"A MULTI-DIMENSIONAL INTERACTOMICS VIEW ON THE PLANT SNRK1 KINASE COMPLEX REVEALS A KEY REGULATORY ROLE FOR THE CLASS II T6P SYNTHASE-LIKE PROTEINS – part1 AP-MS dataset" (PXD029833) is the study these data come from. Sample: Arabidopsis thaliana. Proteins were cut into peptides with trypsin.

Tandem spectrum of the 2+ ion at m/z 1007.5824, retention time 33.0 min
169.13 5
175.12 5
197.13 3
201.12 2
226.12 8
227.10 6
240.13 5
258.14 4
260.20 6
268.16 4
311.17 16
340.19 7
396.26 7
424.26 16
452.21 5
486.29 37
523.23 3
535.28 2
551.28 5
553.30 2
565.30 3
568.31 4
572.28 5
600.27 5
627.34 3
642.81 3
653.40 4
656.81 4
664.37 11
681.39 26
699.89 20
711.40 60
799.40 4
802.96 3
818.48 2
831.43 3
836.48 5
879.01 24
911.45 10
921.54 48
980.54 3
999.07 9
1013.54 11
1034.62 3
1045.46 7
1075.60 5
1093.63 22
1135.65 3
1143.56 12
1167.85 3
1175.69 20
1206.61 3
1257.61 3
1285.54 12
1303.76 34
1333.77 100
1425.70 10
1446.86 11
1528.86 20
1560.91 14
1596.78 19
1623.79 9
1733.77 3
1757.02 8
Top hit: KEPVNLPTTIPIPQPELK [99%]
Molecular formula: C93H156N22O27
Calculated monoisotopic mass: 2013.1510 Da
Precursor error: -0.4 ppm
Cleavage: one end was not made by the enzyme
Order not fixed by the main ion series: K1-E2, P3-N5, P7-T9, P11-I12, P13-Q14, P15-E16, L17-K18
Marked peaks:
  260.20 y2
  486.29 y4
  711.40 y6
  921.54 y8
  1034.62 y9
  1333.77 y12
  1446.86 y13
  1757.02 y16
  879.01 y16(2+)
  258.14 b2
  568.31 b5
  681.39 b6
  980.54 b9
  1093.63 b10
  1303.76 b12
  1528.86 b14
  240.13 b2-H2O
  551.28 b5-NH3
  664.37 b6-NH3
  653.40 a6
  999.07 prec-NH3(2+)
  169.13 PV-CO internal
  197.13 PV internal
  226.12 PQ internal
  227.10 EP internal
  311.17 PVN internal
  340.19 PEL internal
  424.26 PVNL internal
  452.21 PQPE internal
  565.30 PQPEL internal